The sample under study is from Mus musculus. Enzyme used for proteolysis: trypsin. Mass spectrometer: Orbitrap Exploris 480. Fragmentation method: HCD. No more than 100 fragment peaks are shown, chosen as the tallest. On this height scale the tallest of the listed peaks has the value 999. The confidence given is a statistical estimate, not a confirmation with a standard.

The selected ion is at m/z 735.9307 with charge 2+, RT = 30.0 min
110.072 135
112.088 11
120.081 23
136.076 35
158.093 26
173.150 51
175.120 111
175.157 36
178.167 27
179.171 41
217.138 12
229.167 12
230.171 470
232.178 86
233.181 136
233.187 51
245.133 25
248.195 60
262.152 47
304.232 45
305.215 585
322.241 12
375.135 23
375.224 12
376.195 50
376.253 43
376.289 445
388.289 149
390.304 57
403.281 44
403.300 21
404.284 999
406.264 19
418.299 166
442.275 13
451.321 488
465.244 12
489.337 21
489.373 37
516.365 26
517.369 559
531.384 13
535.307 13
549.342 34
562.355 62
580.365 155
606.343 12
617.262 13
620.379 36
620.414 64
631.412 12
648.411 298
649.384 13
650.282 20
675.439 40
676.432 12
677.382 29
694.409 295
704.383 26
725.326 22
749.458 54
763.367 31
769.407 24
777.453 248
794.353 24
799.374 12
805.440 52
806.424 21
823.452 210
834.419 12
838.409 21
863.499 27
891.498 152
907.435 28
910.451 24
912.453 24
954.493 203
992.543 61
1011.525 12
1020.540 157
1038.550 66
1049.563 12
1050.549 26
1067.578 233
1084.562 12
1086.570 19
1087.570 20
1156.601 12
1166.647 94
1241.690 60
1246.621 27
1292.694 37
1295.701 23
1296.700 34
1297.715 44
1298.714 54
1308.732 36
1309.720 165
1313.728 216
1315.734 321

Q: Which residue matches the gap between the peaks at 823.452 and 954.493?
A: A gap of 131.041 fits methionine (M), residue mass 131.040.

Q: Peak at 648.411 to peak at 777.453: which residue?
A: Spacing 129.042 -> glutamate (E), residue mass 129.043.

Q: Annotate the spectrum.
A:
217.138 internal LM-CO
245.133 internal LM
305.215 cleaved tag
375.135 internal MEN
376.289 a_1
404.284 b_1
451.321 y_1
489.373 a_2
517.369 b_2
562.355 y_2-H2O
580.365 y_2
620.414 a_3
648.411 b_3
677.382 y_3-NH3
694.409 y_3
749.458 a_4
777.453 b_4
805.440 y_4-H2O
806.424 y_4-NH3
823.452 y_4
863.499 a_5
891.498 b_5
954.493 y_5
992.543 a_6
1020.540 b_6
1049.563 y_6-H2O
1050.549 y_6-NH3
1067.578 y_6

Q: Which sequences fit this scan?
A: [TMTpro]-VLMENEK[TMTpro] 99%

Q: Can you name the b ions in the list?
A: b1, b2, b3, b4, b5 and b6.

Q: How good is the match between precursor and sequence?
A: Referenced to the computed m/z of 735.9277, the error is +4.0 ppm.

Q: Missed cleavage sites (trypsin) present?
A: The peptide contains none.